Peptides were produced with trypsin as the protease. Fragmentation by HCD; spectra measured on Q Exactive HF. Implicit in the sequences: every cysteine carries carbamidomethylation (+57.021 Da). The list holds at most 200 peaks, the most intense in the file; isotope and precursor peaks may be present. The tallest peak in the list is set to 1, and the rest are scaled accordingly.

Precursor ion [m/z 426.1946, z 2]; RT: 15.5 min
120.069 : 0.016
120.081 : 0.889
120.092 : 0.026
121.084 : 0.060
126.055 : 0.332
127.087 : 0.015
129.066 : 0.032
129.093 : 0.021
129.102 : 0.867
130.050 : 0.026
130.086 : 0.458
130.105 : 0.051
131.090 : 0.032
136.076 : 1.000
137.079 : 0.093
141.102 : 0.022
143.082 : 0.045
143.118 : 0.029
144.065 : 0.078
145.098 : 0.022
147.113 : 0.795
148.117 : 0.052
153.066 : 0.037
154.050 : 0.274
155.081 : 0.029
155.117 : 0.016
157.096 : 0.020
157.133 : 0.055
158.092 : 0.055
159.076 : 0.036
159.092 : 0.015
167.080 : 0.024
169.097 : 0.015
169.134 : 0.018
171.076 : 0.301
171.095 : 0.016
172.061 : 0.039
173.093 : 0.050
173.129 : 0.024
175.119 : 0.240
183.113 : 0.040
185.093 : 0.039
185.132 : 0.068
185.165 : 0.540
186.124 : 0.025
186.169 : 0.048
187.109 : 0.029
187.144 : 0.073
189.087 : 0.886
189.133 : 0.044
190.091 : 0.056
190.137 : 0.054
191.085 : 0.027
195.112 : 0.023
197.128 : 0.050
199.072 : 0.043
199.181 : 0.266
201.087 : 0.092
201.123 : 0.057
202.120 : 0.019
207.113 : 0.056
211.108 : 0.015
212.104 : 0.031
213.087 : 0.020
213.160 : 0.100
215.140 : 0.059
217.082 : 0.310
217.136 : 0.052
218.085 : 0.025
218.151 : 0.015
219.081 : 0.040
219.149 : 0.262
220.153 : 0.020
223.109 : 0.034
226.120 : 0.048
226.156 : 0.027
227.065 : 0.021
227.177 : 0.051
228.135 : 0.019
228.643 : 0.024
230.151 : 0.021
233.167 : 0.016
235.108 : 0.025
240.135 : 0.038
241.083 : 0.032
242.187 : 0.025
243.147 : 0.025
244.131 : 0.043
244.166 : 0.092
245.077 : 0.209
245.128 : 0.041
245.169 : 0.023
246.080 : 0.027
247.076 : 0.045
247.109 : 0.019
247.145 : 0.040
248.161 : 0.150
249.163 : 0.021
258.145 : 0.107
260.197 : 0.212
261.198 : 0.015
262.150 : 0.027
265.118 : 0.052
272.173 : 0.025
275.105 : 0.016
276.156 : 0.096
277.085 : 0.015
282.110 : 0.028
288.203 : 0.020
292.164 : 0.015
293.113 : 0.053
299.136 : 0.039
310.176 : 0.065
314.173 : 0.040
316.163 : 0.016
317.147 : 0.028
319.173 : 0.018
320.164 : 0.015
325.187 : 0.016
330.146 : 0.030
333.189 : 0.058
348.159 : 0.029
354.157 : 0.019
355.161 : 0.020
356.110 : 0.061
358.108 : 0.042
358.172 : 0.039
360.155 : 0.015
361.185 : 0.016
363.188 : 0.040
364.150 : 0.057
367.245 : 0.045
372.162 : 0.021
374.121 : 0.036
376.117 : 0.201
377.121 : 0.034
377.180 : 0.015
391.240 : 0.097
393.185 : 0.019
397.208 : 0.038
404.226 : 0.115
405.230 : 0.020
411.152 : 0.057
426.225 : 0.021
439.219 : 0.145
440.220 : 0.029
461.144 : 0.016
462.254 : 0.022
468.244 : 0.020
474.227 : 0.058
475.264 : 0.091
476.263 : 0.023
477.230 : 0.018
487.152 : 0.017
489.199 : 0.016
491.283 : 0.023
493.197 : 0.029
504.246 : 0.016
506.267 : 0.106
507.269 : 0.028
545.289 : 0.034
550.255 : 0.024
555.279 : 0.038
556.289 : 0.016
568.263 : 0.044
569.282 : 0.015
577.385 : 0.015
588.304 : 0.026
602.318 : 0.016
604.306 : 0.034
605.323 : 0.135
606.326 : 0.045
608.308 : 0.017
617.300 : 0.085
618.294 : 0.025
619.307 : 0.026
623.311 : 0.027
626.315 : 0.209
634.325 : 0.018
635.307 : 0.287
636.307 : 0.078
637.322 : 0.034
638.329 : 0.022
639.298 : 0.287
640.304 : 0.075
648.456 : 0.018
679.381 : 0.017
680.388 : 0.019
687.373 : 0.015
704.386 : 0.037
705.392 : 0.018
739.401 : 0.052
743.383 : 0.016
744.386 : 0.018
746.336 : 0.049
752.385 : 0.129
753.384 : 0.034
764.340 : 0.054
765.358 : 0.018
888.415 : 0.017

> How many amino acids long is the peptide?
Its length is 7 residues.

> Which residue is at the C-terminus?
Lysine (K).

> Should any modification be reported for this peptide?
No, there is none to report.

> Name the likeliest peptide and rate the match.
SEEDMIK - 99%

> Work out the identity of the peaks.
y1 = 147.11 | y2 = 260.20 | y3 = 391.24 | y4 = 506.27 | y5 = 635.31 | b2 = 217.08 | y1-H2O = 129.10 | y1-NH3 = 130.09 | y2-H2O = 242.19 | y5-H2O = 617.30 | y6-H2O = 746.34 | b2-H2O = 199.07 | a2 = 189.09 | int. EED-H2O = 356.11 | int. EDM-H2O = 358.11 | int. EED = 374.12 | int. EDM = 376.12 | int. EDMI = 489.20 | y1-H2O iso1 = 130.11 | y1-NH3 iso1 = 131.09 | y1 iso1 = 148.12 | a2 iso1 = 190.09 | b2 iso1 = 218.09 | y2 iso1 = 261.20 | int. EDM iso1 = 377.12 | y4 iso1 = 507.27 | y5 iso1 = 636.31
Probable second peptide in the scan: YKPSYYAAASR (3+, m/z 426.22): y1 = 175.12 | y2 = 262.15 | b2 = 292.16 | y3 = 333.19 | y4 = 404.23 | y5 = 475.26 | y6 = 638.33 | y8 = 888.42